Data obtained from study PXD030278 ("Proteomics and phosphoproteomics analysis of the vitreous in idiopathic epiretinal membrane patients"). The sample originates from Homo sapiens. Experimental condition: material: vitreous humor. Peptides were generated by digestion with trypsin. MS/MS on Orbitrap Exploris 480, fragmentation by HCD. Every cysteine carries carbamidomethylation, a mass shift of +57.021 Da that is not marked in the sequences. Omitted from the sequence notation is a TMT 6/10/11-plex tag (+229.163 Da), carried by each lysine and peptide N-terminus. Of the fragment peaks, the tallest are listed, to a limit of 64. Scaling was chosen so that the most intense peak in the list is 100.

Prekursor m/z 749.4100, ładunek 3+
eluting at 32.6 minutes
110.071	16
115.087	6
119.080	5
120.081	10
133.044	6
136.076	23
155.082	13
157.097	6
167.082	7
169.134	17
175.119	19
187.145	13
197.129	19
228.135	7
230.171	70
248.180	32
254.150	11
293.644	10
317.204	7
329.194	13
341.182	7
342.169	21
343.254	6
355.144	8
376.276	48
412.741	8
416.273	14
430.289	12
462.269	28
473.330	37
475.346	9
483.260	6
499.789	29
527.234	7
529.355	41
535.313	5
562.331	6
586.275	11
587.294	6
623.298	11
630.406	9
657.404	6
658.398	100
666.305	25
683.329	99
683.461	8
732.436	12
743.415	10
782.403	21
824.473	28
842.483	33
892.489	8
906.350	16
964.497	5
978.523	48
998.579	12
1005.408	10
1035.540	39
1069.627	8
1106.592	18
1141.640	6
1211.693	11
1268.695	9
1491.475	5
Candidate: TVVQ(+0.98)PSVGAAAGPVVPPCPGR
ID confidence: confident, 99%
Mods: deamidation on Q4 | Bonds covered: 14 of 20 | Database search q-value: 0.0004 | Protein match: Alpha-2-HS-glycoprotein (AHSG, P02765) | Protein positions: 341-361 | Measured neutral mass: 2245.208 Da | Order not shown by the fragments: T1-V2, P5-S6, V7-G8, P13-V14, P17-C18, P19-G20
Ions assigned:
110.071	16 ?
115.087	6 ?
119.080	5 ?
120.081	10 ?
133.044	6 imm. C(cam)
136.076	23 ?
155.082	13 internal-GP
157.097	6 internal-VG
167.082	7 ?
169.134	17 internal-PV-CO
175.119	19 y1
187.145	13 ?
197.129	19 internal-PV
228.135	7 internal-VGA
230.171	70 intact tag
248.180	32 ?
254.150	11 internal-GPV
293.644	10 y5++
317.204	7 ?
329.194	13 y3
341.182	7 internal-PSVG
342.169	21 y6++
343.254	6 ?
355.144	8 internal-PPC
376.276	48 ?
412.741	8 ?
416.273	14 ?
430.289	12 b2
462.269	28 ?
473.330	37 ?
475.346	9 ?
483.260	6 internal-PSVGAA
499.789	29 ?
527.234	7 ?
529.355	41 b3
535.313	5 ?
562.331	6 ?
586.275	11 y5
587.294	6 ?
623.298	11 ?
630.406	9 a4
657.404	6 ?
658.398	100 b4
666.305	25 y6-NH3
683.329	99 y6
683.461	8 ?
732.436	12 ?
743.415	10 precursor-H2O+++
782.403	21 y7
824.473	28 b6-H2O
842.483	33 b6
892.489	8 ?
906.350	16 ?
964.497	5 ?
978.523	48 y9
998.579	12 b8
1005.408	10 ?
1035.540	39 y10
1069.627	8 b9
1106.592	18 y11
1141.640	6 ?
1211.693	11 b11
1268.695	9 b12
1491.475	5 ?